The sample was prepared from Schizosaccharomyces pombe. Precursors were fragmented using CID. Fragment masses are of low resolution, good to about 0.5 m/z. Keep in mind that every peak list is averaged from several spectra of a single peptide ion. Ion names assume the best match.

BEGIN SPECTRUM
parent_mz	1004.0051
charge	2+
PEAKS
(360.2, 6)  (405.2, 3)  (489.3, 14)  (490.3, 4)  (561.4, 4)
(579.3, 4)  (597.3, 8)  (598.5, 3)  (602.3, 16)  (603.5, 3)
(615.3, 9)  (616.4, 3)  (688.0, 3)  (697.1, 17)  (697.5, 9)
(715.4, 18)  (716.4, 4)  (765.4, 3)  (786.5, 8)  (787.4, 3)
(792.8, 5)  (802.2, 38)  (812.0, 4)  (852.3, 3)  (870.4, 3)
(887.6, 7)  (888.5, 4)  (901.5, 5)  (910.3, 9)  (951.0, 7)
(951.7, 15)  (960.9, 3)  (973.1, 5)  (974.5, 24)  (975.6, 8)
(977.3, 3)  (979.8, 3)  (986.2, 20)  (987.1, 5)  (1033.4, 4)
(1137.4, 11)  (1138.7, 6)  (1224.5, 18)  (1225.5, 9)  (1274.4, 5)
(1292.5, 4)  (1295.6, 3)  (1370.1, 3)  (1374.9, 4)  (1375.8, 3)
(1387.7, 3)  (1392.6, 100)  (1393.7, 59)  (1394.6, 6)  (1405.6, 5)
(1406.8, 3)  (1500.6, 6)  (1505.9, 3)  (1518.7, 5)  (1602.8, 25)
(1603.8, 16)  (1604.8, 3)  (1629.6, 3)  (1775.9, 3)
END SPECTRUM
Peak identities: 360.2 (y3 +QGR), 489.3 (y4 +E), 602.3 (y5 +L), 715.4 (y6 +L), 786.5 (y7 +A), 887.6 (y8 +T), 974.5 (y9 +S), 1137.4 (y10 +Y), 1224.5 (y11 +S), 1295.6 (y12 +A), 1392.6 (y13 +P), 697.1 (y13++), 1505.9 (y14 +L), 1602.8 (y15 +P), 802.2 (y15++), 910.3 (y17++ +SE), 405.2 (b4), 615.3 (b6 +PL), 1033.4 (b10), 1292.5 (b13 +STA), 1405.6 (b14 +L), 1518.7 (b15 +L), 1775.9 (b17 +EQ), 597.3 (b6-H2O), 765.4 (b8-H2O), 852.3 (b9-H2O), 1387.7 (b14-H2O), 1500.6 (b15-H2O), 490.3 (y4 isotope), 616.4 (b6 isotope), 716.4 (y6 isotope), 787.4 (y7 isotope), 888.5 (y8 isotope), 975.6 (y9 isotope), 1225.5 (y11 isotope), 1393.7 (y13 isotope), 1603.8 (y15 isotope)
Peptide candidates:
  TSSEPLPASYSTALLEQGR | high, 99%
PTMs: none | Elemental formula: C86H139N23O32 | Calculated monoisotopic mass: 2005.9956 Da | Protein match: Dynamin-like GTPase msp1, mitochondrial (msp1, P87320) | Residues: 760-778 | Species: Schizosaccharomyces pombe | Residues the ladder does not order: T1-S2, S3-E4, G18-R19